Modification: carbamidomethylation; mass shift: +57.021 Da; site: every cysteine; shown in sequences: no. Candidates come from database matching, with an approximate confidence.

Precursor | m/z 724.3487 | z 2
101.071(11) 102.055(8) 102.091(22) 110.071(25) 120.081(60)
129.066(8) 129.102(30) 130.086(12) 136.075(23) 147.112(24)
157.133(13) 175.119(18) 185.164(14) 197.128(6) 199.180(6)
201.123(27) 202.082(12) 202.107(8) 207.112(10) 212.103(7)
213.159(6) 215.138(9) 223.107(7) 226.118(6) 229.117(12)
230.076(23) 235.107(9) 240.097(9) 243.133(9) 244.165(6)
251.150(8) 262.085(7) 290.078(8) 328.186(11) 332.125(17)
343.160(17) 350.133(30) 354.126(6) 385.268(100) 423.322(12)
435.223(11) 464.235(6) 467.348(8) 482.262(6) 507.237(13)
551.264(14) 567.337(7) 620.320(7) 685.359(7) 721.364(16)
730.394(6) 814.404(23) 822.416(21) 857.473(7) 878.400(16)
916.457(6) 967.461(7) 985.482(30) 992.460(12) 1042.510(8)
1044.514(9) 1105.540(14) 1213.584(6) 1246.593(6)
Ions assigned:
102.055 Imm-E
120.081 Imm-F
129.102 y1-H2O
130.086 y1-NH3
136.075 Imm-Y
147.112 y1
207.112 a2
235.107 b2
332.125 b3-H2O
350.133 b3
435.223 int. IYTG
464.235 y4
551.264 y5
721.364 y7
822.416 y8
967.461 y9-H2O
985.482 y9
1213.584 y11
Assignment: FSDIYTGISTSEK 0.99
Mods: none
Molecular formula: C64H98N14O24
Theoretical neutral mass: 1446.6878 Da
Error: -3.4 ppm
Cleavages seen: 8 of 12
Source protein: Aryl hydrocarbon receptor nuclear translocator 2 (arnt2, Q9DG12)
Residues: 511-523
Protein's organism: Danio rerio
Precursor neutral mass: 1446.683 Da
Residues the ladder does not order: F1-S2, G7-I8, T10-E12

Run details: Taxonomy: Danio rerio. TCA precipitation, PreOmics iST tryptic digestion, C18 nanoLC (180 min gradient), Q Exactive Plus DDA top10 positive mode, label-free spectral counts. Sample conditions: material: whole brain homogenate. Digestion: trypsin.